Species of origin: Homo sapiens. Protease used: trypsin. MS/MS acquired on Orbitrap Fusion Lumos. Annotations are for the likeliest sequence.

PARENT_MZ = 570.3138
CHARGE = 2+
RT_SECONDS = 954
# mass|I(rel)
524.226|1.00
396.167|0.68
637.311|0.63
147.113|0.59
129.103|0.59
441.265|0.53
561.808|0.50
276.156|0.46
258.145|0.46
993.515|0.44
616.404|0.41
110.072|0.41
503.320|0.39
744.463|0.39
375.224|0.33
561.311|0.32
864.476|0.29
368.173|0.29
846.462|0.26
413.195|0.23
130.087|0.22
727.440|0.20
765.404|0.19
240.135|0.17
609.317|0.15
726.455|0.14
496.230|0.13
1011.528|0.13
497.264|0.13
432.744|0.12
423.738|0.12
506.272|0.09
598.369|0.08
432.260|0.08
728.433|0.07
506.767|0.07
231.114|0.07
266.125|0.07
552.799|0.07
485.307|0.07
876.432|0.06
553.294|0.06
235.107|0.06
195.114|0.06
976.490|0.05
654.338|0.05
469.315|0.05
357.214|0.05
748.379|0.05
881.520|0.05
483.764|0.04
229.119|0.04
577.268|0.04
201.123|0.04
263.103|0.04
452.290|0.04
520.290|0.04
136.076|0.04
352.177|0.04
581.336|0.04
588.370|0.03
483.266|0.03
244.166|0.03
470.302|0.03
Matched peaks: 110.07 = H immonium, 129.10 = y1-H2O, 130.09 = y1-NH3, 147.11 = y1, 201.12 = internal VE-CO, 229.12 = internal VE, 231.11 = a2, 258.15 = y2-H2O, 266.13 = internal HQ, 276.16 = y2, 357.21 = y3-H2O, 368.17 = a3, 375.22 = y3, 396.17 = b3, 413.20 = internal FHQ, 423.74 = b7-H2O++, 432.26 = y7-H2O++, 432.74 = b7++, 441.27 = y7++, 469.32 = internal QIKV, 470.30 = internal IKVE, 485.31 = y4-H2O, 496.23 = a4, 497.26 = b8++, 503.32 = y4, 524.23 = b4, 561.31 = prec-H2O++, 609.32 = a5, 616.40 = y5, 637.31 = b5, 726.46 = y6-H2O, 727.44 = y6-NH3, 744.46 = y6, 748.38 = b6-NH3, 765.40 = b6, 846.46 = b7-H2O, 864.48 = b7, 881.52 = y7, 976.49 = b8-NH3, 993.52 = b8
Putative peptide: [Gln->pyro-Glu]-QFHQIKVEK
Conf.: 99%
Mods: cyclisation to pyroglutamate on the N-terminus
Formula: C53H82N14O14
Theoretical neutral mass: 1138.6135 Da
Precursor error: -0.4 ppm
Intensity explained: 85%
Bonds covered: 7 of 8
Protein match: Calcium-binding tyrosine phosphorylation-regulated protein (CABYR, O75952)
Protein positions: 61-69
Organism: Homo sapiens
Precursor neutral mass: 1138.613 Da
Order not fixed by the main ion series: Q1-F2